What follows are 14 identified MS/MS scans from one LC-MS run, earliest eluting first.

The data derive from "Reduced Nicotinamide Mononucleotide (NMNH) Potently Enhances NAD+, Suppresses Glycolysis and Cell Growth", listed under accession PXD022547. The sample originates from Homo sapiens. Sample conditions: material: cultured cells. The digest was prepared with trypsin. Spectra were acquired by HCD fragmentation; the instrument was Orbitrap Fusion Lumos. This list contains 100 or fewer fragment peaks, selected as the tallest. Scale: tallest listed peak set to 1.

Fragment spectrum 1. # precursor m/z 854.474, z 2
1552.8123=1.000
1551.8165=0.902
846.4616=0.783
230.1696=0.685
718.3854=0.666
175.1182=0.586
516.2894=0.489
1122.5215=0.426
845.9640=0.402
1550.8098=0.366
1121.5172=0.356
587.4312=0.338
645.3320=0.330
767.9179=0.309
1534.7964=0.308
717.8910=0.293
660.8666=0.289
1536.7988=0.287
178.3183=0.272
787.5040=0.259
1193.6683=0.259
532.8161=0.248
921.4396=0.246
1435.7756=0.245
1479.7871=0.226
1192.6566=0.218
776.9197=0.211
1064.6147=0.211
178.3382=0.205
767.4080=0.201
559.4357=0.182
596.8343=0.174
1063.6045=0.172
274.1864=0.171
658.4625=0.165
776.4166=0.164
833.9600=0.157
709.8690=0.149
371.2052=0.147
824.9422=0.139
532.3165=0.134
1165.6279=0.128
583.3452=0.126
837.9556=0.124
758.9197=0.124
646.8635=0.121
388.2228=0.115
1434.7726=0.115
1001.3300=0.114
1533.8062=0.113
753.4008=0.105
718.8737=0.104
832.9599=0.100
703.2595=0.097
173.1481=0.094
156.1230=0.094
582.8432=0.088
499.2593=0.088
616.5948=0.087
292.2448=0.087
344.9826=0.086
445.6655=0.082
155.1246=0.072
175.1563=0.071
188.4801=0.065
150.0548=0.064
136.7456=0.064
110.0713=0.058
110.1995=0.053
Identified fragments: 175.1182 y1; 274.1864 y2; 388.2228 y3; 516.2894 y4; 645.3320 y5; 921.4396 y7; 1121.5172 y9; 587.4312 b1; 658.4625 b2; 787.5040 b3; 1063.6045 b5; 532.3165 b5++; 1192.6566 b6; 596.8343 b6++; 660.8666 b7++; 1434.7726 b8; 717.8910 b8++; 1533.8062 b9; 767.4080 b9++; 371.2052 y3-NH3; 499.2593 y4-NH3; 758.9197 b9-NH3++; 559.4357 a1; 845.9640 precursor-NH3++; 230.1696 whole tag; 846.4616 precursor-NH3++ iso1; 1064.6147 b5 iso1; 1122.5215 y9 iso1; 1193.6683 b6 iso1
Proposed sequence: (+229.16)-K(+229.16)AEFEEQNVR (confidence 99%)
Protein's organism: Homo sapiens

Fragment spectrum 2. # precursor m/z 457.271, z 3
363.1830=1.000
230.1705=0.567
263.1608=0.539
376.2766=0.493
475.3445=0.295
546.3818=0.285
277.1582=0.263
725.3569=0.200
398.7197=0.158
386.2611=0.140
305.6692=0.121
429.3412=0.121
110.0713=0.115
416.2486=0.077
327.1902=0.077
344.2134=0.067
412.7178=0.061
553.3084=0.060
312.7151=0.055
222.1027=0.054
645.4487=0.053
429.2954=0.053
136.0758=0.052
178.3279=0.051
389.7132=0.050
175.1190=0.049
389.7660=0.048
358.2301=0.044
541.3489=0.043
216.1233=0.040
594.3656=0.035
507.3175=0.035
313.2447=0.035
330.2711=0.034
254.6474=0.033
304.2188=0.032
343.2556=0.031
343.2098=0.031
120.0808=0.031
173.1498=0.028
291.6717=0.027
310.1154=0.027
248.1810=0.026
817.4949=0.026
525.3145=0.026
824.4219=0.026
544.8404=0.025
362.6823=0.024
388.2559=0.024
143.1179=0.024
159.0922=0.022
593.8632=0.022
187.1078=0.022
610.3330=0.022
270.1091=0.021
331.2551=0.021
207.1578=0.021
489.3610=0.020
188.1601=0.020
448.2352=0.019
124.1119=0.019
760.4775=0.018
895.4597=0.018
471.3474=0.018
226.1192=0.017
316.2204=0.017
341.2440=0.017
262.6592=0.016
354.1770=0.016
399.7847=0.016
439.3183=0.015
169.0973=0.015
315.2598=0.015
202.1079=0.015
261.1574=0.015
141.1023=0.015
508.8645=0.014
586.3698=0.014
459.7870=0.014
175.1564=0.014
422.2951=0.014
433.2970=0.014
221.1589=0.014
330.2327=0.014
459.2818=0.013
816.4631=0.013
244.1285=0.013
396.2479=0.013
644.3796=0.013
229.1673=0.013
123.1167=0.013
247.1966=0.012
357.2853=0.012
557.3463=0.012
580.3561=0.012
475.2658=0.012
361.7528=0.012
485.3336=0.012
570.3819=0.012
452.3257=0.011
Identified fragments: 376.2766 y1; 475.3445 y2; 546.3818 y3; 645.4487 y4; 760.4775 y5; 817.4949 y6; 416.2486 b1; 553.3084 b2; 277.1582 b2++; 610.3330 b3; 305.6692 b3++; 725.3569 b4; 363.1830 b4++; 824.4219 b5; 412.7178 b5++; 895.4597 b6; 448.2352 b6++; 354.1770 b4-H2O++; 388.2559 a1; 525.3145 a2; 310.1154 int(HGD); 110.0713 imm. H; 159.0922 imm. W; 230.1705 whole tag
Proposed sequence: (+229.16)-WHGDVAVK(+229.16) (confidence 99%)

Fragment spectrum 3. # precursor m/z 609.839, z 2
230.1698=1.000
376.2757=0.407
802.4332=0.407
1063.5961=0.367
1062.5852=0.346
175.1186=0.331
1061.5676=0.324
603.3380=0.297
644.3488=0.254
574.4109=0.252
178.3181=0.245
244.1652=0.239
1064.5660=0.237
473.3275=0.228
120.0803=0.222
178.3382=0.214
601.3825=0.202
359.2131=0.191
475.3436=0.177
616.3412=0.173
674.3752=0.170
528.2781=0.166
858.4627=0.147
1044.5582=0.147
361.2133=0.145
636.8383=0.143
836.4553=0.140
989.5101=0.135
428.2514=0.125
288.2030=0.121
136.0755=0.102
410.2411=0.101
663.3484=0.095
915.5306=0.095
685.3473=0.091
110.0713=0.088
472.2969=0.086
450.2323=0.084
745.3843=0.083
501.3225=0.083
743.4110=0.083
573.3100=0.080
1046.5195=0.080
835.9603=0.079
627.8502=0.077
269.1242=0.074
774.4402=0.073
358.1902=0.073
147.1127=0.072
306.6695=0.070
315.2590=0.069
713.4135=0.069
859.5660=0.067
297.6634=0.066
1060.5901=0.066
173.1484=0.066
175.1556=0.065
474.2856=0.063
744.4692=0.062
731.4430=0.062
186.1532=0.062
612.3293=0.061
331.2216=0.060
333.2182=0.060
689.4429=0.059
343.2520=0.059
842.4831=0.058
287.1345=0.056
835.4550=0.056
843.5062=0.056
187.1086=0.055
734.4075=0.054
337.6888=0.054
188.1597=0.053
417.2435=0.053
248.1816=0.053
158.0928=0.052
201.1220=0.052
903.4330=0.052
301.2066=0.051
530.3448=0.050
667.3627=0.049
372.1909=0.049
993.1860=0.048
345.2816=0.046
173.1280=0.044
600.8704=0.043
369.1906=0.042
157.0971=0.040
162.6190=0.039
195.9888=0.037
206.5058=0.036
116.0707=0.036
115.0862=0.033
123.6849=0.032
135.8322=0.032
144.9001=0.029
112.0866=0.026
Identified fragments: 175.1186 y1; 417.2435 y3; 616.3412 y5; 745.3843 y6; 858.4627 y7; 361.2133 b1; 603.3380 b3; 674.3752 b4; 802.4332 b5; 1044.5582 b7; 158.0928 y1-NH3; 287.1345 y2-NH3; 528.2781 y4-NH3; 333.2182 a1; 774.4402 a5; 112.0866 imm. R-NH3; 230.1698 whole tag
Proposed sequence: (+229.16)-MLEAQLER (confidence 99%)
Protein's organism: Homo sapiens

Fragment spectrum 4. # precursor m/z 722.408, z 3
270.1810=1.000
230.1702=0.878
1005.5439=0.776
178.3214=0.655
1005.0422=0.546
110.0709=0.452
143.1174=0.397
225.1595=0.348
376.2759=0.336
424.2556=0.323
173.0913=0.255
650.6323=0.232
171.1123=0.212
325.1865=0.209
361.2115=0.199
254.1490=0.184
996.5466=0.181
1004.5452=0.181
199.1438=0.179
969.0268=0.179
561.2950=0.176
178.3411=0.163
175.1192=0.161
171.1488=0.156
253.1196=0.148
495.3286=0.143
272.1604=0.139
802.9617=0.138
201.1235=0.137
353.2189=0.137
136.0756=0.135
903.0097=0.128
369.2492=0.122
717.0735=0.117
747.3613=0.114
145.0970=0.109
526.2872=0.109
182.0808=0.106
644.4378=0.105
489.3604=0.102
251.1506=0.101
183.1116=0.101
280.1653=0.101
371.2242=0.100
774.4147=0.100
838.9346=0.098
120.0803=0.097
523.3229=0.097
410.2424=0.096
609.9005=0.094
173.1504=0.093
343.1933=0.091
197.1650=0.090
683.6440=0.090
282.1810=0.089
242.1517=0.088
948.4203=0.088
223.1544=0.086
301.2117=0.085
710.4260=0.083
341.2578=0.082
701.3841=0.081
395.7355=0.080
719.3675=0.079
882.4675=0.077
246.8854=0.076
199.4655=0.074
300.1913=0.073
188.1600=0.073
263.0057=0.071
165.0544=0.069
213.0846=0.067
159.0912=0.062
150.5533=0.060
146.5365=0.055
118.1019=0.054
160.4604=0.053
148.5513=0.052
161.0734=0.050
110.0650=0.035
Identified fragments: 376.2759 y1; 489.3604 y2; 609.9005 y7++; 802.9617 y11++; 903.0097 y13++; 361.2115 b1; 561.2950 b3; 747.3613 b5; 774.4147 b11++; 838.9346 b12++; 230.1702 whole tag
Proposed sequence: (+229.16)-MAEGEAEGSVK(+229.16)EIK(+229.16) (confidence 90%)
Protein's organism: Homo sapiens

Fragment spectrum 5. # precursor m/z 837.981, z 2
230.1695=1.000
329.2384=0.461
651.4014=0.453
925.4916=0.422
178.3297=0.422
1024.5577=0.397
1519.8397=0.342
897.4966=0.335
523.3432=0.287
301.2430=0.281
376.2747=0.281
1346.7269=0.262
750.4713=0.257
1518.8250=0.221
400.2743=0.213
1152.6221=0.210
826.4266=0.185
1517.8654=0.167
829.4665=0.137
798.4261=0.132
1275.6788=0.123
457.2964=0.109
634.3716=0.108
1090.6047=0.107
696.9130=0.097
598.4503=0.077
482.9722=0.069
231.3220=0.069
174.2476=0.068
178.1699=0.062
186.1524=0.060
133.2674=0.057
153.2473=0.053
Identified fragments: 376.2747 y1; 523.3432 y2; 651.4014 y3; 750.4713 y4; 925.4916 b6; 1024.5577 b7; 1152.6221 b8; 634.3716 y3-NH3; 897.4966 a6; 829.4665 precursor-NH3++; 230.1695 whole tag
Proposed sequence: (+229.16)-MRGFGFVQFK(+229.16) (confidence 90%)
Protein's organism: Homo sapiens

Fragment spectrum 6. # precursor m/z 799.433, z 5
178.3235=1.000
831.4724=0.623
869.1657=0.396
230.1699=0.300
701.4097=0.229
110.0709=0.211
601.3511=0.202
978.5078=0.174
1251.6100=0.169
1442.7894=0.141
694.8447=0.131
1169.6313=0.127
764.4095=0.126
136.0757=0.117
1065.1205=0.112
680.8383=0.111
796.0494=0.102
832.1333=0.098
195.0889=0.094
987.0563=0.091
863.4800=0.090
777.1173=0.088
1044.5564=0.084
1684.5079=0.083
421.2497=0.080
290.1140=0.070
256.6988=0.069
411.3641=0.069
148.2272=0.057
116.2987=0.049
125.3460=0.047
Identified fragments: 701.4097 y4; 1065.1205 y14++; 777.1173 y16+++; 831.4724 y17+++; 869.1657 y18+++; 601.3511 b4; 764.4095 b5; 863.4800 b6; 978.5078 b7; 1251.6100 b10; 694.8447 b11++; 195.0889 int(GH); 110.0709 imm. H; 136.0757 imm. Y; 230.1699 whole tag
Proposed sequence: (+42.01)-SGGK(+229.16)YVDSEGHLYTVPIREQGNIYK(+229.16)PNNK(+229.16) (confidence 90%)
Protein's organism: Homo sapiens

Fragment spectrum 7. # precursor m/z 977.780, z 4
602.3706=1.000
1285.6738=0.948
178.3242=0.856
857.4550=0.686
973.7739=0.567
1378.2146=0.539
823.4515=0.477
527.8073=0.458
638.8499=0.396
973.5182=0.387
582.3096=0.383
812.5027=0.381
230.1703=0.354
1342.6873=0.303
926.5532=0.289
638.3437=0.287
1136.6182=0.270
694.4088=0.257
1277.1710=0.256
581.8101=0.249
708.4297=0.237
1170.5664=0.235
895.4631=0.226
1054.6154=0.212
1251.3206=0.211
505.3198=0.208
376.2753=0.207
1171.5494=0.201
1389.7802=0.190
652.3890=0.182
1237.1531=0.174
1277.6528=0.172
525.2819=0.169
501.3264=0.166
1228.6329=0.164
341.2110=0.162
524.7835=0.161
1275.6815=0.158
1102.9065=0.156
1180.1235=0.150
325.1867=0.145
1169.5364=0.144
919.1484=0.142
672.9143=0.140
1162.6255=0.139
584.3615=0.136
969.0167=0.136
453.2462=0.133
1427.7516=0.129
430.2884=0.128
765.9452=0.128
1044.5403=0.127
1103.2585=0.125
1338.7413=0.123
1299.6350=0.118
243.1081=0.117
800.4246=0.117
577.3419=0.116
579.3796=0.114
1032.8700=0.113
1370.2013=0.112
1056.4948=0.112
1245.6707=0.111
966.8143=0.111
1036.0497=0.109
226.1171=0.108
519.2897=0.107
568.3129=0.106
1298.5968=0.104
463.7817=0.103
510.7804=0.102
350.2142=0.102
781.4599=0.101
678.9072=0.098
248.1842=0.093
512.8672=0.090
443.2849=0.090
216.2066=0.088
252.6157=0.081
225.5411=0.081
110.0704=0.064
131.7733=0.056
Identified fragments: 800.4246 y11++; 1044.5403 y16++; 1136.6182 y18++; 1180.1235 y19++; 1237.1531 y20++; 1285.6738 y21++; 857.4550 y21+++; 1342.6873 y22++; 895.4631 y22+++; 1378.2146 y23++; 919.1484 y23+++; 1427.7516 y24++; 1032.8700 y26+++; 1102.9065 y28+++; 430.2884 b2; 501.3264 b3; 602.3706 b4; 812.5027 b6; 926.5532 b7; 1054.6154 b8; 1338.7413 b11; 1036.0497 y16-NH3++; 1228.6329 y20-NH3++; 1277.1710 y21-NH3++; 584.3615 b4-H2O; 973.5182 precursor-NH3++++; 243.1081 int(NQ); 325.1867 int(PLN); 453.2462 int(PLNQ); 230.1703 whole tag; 973.7739 precursor-NH3++++ iso1
Proposed sequence: (+229.16)-TVATPLNQVANPNSAIFGGARPREEVVQK(+229.16)EQE (confidence 90%)
Protein's organism: Homo sapiens

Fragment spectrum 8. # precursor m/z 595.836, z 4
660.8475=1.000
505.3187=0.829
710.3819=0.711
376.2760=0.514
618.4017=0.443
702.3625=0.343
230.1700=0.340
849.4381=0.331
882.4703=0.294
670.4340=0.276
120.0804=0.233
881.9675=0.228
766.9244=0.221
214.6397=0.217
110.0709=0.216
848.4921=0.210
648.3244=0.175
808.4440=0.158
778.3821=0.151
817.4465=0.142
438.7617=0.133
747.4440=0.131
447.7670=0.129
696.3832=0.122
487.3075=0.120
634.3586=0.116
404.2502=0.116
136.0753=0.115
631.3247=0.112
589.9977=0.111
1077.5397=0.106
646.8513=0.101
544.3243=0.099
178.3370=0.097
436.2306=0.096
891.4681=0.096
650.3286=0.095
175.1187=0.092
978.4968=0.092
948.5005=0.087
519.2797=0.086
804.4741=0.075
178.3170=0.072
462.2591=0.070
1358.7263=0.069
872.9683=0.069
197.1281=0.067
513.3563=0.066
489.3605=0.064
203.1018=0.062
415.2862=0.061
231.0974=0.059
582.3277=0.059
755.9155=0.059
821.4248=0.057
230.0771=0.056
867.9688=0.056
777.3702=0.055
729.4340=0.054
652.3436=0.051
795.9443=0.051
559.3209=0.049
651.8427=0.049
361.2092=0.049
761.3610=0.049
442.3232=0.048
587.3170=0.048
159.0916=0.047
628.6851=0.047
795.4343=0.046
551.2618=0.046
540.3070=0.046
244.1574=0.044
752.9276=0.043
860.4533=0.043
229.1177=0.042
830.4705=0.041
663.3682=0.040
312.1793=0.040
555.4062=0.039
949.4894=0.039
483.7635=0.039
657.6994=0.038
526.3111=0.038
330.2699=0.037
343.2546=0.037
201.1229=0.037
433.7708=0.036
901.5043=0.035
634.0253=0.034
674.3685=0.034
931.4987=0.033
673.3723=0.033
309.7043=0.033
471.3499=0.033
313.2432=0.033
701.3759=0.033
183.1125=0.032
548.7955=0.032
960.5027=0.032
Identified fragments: 376.2760 y1; 505.3187 y2; 618.4017 y3; 309.7043 y3++; 747.4440 y4; 848.4921 y5; 361.2092 b1; 462.2591 b2; 519.2797 b3; 648.3244 b4; 777.3702 b5; 660.8475 b8++; 710.3819 b9++; 766.9244 b10++; 817.4465 b11++; 881.9675 b12++; 487.3075 y2-H2O; 244.1574 y2-H2O++; 729.4340 y4-H2O; 587.3170 b7-H2O++; 651.8427 b8-H2O++; 701.3759 b9-H2O++; 808.4440 b11-H2O++; 872.9683 b12-H2O++; 201.1229 int(EV-CO); 203.1018 int(TE-CO); 229.1177 int(EV); 231.0974 int(TE); 415.2862 int(GK(+229.16)); 673.3723 int(EEGK(+229.16)); 230.1700 whole tag; 652.3436 b8-H2O++ iso1; 882.4703 b12++ iso1
Proposed sequence: (+229.16)-MTGEEGK(+229.16)EVITEIEK(+229.16) (confidence 99%)
Protein's organism: Homo sapiens

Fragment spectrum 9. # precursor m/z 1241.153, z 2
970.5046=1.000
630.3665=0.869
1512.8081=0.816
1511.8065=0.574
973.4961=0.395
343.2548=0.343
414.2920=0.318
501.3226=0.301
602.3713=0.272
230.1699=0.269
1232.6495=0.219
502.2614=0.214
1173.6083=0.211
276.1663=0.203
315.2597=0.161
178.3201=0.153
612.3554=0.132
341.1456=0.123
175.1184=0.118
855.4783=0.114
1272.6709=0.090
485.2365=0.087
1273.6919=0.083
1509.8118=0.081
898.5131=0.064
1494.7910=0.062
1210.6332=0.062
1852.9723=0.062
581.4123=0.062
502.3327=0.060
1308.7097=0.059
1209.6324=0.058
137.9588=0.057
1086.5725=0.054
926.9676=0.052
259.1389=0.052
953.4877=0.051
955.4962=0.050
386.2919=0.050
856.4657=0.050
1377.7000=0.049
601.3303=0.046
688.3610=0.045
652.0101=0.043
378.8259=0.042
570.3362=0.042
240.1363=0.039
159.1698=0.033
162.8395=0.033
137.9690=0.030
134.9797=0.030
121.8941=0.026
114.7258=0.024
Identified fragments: 175.1184 y1; 276.1663 y2; 502.2614 y4; 601.3303 y5; 688.3610 y6; 973.4961 y9; 1086.5725 y10; 1173.6083 y11; 1272.6709 y12; 1511.8065 y15; 343.2548 b1; 414.2920 b2; 501.3226 b3; 630.3665 b4; 855.4783 b6; 970.5046 b7; 1209.6324 b10; 1308.7097 b11; 259.1389 y2-NH3; 485.2365 y4-NH3; 1494.7910 y15-NH3; 612.3554 b4-H2O; 315.2597 a1; 386.2919 a2; 602.3713 a4; 1232.6495 precursor-NH3++; 240.1363 int(PAA); 341.1456 int(PQD); 230.1699 whole tag; 1210.6332 b10 iso1; 1512.8081 y15 iso1
Proposed sequence: (+229.16)-LASEPQDPAAVSLPTSSVPETR (confidence 99%)

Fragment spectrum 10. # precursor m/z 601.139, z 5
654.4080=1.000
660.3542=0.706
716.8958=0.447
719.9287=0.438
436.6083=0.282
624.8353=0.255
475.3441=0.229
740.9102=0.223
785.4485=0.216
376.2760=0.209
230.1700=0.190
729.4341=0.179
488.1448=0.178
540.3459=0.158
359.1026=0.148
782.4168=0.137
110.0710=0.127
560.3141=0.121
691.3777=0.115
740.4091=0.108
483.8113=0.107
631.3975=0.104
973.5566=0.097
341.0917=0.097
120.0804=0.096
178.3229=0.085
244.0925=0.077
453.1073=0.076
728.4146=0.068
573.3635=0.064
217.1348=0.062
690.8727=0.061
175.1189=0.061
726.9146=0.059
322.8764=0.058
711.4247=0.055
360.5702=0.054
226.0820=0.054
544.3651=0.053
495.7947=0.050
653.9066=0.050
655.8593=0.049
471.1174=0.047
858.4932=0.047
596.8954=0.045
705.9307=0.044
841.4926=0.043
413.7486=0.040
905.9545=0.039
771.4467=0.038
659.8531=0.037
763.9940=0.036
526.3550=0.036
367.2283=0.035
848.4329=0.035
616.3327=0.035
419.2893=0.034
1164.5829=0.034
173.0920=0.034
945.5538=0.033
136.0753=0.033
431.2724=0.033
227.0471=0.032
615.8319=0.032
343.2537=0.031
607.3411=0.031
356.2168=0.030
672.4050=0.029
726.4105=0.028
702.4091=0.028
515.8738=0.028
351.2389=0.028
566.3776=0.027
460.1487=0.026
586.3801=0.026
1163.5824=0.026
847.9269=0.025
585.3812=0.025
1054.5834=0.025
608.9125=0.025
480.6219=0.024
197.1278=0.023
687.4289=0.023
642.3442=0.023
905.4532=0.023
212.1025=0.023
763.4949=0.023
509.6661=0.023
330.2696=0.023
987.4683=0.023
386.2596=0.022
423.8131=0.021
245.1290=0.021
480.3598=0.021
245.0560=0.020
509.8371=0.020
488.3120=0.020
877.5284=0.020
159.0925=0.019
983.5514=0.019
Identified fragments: 175.1189 y1; 431.2724 y5++; 495.7947 y6++; 560.3141 y7++; 624.8353 y8++; 660.3542 y9++; 716.8958 y10++; 782.4168 y11++; 905.4532 y13++; 367.2283 b1; 419.2893 b3++; 483.8113 b4++; 322.8764 b4+++; 360.5702 b5+++; 596.8954 b6++; 654.4080 b7++; 436.6083 b7+++; 719.9287 b8++; 785.4485 b9++; 973.5566 y6-NH3; 615.8319 y8-H2O++; 356.2168 int(ELL); 687.4289 int(ESLK(+229.16)); 110.0710 imm. H; 230.1700 whole tag; 616.3327 y8-H2O++ iso1; 905.9545 y13++ iso1
Proposed sequence: (+229.16)-HIK(+229.16)ELLDMMIAEEESLK(+229.16)ER (confidence 99%)
Protein's organism: Homo sapiens

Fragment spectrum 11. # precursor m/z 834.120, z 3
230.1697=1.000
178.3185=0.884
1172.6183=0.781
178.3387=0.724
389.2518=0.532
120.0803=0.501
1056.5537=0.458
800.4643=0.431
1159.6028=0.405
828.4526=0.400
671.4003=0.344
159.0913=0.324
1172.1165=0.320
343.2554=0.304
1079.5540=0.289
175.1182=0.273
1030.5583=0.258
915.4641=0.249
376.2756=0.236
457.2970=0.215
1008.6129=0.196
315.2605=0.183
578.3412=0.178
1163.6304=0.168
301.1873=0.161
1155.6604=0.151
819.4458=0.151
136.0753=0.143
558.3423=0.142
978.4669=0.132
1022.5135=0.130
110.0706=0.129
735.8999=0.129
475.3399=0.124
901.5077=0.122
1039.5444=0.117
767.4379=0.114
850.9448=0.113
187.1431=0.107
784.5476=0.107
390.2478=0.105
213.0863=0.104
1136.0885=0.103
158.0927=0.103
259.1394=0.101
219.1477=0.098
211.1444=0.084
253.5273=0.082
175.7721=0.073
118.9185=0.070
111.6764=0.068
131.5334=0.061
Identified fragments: 175.1182 y1; 389.2518 y3; 1008.6129 y6; 1155.6604 y7; 578.3412 y7++; 735.8999 y9++; 850.9448 y11++; 915.4641 y12++; 1022.5135 y14++; 1079.5540 y15++; 343.2554 b1; 457.2970 b2; 558.3423 b3; 800.4643 b5; 901.5077 b6; 1030.5583 b7; 1159.6028 b8; 1056.5537 b13++; 1163.6304 b15++; 158.0927 y1-NH3; 259.1394 y2-NH3; 315.2605 a1; 828.4526 precursor-NH3+++; 120.0803 imm. F; 159.0913 imm. W; 230.1697 whole tag
Proposed sequence: (+229.16)-LNTLETEEWFFK(+229.16)DITR (confidence 99%)
Protein's organism: Homo sapiens

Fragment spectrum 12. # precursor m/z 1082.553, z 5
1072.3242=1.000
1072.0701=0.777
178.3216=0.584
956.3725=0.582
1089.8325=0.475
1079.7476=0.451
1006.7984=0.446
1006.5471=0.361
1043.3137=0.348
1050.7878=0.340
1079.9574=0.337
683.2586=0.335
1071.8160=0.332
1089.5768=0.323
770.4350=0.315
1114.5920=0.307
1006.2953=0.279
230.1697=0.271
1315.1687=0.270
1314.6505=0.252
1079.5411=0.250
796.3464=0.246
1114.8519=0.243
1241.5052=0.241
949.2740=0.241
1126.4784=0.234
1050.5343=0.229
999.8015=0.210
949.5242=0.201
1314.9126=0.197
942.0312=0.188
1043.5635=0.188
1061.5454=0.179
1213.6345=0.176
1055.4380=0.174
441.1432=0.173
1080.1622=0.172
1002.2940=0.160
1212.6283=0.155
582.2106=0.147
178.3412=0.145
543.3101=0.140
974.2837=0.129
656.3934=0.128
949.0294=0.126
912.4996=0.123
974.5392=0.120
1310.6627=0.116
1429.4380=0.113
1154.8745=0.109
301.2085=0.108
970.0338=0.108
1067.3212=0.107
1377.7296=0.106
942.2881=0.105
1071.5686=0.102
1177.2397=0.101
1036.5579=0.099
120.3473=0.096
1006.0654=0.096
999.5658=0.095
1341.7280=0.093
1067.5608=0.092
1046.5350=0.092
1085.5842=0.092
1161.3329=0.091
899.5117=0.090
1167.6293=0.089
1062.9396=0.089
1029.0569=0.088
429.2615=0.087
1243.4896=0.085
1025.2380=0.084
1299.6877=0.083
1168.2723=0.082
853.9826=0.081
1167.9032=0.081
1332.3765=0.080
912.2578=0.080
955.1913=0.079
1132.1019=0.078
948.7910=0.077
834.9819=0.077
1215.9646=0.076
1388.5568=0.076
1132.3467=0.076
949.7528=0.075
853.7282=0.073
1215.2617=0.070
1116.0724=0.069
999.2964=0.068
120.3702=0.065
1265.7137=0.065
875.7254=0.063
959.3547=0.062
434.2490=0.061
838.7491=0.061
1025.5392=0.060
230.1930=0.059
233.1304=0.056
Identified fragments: 582.2106 y4; 683.2586 y5; 796.3464 y6; 956.3725 y7; 1055.4380 y8; 1126.4784 y9; 1241.5052 y10; 1388.5568 y11; 301.2085 b1; 429.2615 b2; 543.3101 b3; 656.3934 b4; 770.4350 b5; 1212.6283 b9; 834.9819 b11++; 942.0312 b13++; 1114.5920 b16++; 230.1697 whole tag; 1213.6345 b9 iso1
Proposed sequence: (+229.16)-AQNLNPMVDVK(+229.16)VDTEDIEK(+229.16)K(+229.16)PESFFTQFDAVC(+57.02)LTC(+57.02)C(+57.02)SR (confidence 90%)
Protein's organism: Homo sapiens

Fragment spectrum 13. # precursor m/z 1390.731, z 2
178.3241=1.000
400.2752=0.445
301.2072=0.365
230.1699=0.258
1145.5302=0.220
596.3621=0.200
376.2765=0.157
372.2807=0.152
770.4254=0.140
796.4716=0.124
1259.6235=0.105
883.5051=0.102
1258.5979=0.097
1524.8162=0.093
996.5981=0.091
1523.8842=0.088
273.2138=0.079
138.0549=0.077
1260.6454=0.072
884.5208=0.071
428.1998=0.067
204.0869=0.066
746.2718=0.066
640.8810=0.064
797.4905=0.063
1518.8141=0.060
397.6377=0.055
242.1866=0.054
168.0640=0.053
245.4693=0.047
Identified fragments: 376.2765 y1; 596.3621 y3; 796.4716 y5; 883.5051 y6; 996.5981 y7; 301.2072 b1; 400.2752 b2; 770.4254 b6; 1145.5302 b9; 1258.5979 b10; 273.2138 a1; 372.2807 a2; 230.1699 whole tag
Proposed sequence: (+229.16)-AVPTGDMEDLPC(+57.02)GLVLSSIGYK(+229.16) (confidence 90%)
Protein's organism: Homo sapiens

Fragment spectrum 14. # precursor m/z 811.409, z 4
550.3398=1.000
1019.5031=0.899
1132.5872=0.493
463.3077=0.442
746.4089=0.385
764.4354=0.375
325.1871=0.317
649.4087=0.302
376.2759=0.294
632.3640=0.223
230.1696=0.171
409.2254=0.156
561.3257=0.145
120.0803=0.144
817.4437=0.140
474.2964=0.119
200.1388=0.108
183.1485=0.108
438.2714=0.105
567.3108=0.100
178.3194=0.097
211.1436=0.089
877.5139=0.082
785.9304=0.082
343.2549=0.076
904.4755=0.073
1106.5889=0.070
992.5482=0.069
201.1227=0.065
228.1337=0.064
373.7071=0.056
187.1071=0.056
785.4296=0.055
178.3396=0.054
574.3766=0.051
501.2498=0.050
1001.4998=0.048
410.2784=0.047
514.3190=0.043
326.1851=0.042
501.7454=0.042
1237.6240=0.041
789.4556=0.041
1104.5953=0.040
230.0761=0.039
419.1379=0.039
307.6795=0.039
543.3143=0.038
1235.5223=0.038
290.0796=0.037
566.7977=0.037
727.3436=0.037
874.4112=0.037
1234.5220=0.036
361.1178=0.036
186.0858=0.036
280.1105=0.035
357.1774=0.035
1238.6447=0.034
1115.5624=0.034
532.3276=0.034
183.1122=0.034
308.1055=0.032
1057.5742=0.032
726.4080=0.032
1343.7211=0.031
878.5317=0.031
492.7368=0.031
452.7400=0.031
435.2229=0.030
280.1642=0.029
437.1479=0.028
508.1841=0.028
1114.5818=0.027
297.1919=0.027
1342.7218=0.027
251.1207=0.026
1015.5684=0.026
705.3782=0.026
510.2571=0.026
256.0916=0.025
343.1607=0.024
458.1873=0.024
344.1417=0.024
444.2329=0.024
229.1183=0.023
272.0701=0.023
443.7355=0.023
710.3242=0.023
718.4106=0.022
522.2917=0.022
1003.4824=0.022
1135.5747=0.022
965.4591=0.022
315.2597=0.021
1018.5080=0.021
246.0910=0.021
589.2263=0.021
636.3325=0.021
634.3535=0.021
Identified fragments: 376.2759 y1; 463.3077 y2; 550.3398 y3; 649.4087 y4; 764.4354 y5; 877.5139 y6; 992.5482 y7; 1106.5889 y8; 1237.6240 y9; 343.2549 b1; 474.2964 b2; 561.3257 b3; 632.3640 b4; 746.4089 b5; 817.4437 b6; 904.4755 b7; 1019.5031 b8; 1132.5872 b9; 1342.7218 b11; 532.3276 y3-H2O; 543.3143 b3-H2O; 1001.4998 b8-H2O; 1114.5818 b9-H2O; 1115.5624 b9-NH3; 315.2597 a1; 718.4106 a5; 1104.5953 a9; 183.1485 int(LP-CO); 186.0858 int(AN); 187.1071 int(VS); 200.1388 int(LN-CO); 201.1227 int(DL-CO); 211.1436 int(LP); 228.1337 int(LN); 229.1183 int(DL); 230.0761 int(ND); 246.0910 int(MN); 272.0701 int(EC(+57.02)-H2O); 280.1105 int(C(+57.02)F-CO); 290.0796 int(EC(+57.02)); 308.1055 int(C(+57.02)F); 325.1871 int(PLN); 343.1607 int(NDL); 357.1774 int(NIE); 361.1178 int(MND); 419.1379 int(EC(+57.02)F-H2O); 437.1479 int(EC(+57.02)F); 438.2714 int(LPLN); 458.1873 int(NDLD); 508.1841 int(FMND); 567.3108 int(PLNIE); 727.3436 int(PLNIEC(+57.02)); 120.0803 imm. F; 230.1696 whole tag; 1343.7211 b11 iso1
Proposed sequence: (+229.16)-LMSANASDLPLNIEC(+57.02)FMNDLDVSSK(+229.16) (confidence 99%)
Protein's organism: Homo sapiens